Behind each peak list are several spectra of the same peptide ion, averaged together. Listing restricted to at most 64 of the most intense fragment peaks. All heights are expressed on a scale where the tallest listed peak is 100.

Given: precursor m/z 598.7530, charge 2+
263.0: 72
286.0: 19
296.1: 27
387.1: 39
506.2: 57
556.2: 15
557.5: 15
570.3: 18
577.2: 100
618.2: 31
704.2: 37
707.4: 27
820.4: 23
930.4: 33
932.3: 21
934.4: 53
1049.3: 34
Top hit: M(ox)DDLEATEEK
Assignment confidence: 0.90
Mods: oxidation on M1
Molecular formula: C47H77N11O23S
Calculated monoisotopic mass: 1195.4914 Da
Intensity explained: 57%
Cleavages seen: 4 of 9
Stretches of unproven order: D3-E5, T7-K10
Peak identities:
  577.2 y_5
  263.0 b_2
  506.2 y_4
  934.4 y_8
  387.1 y_3-H2O
  1049.3 y_9

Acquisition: Sample species: Zea mays. Ions fragmented via HCD. MS2 resolution: low (0.5 m/z tolerance).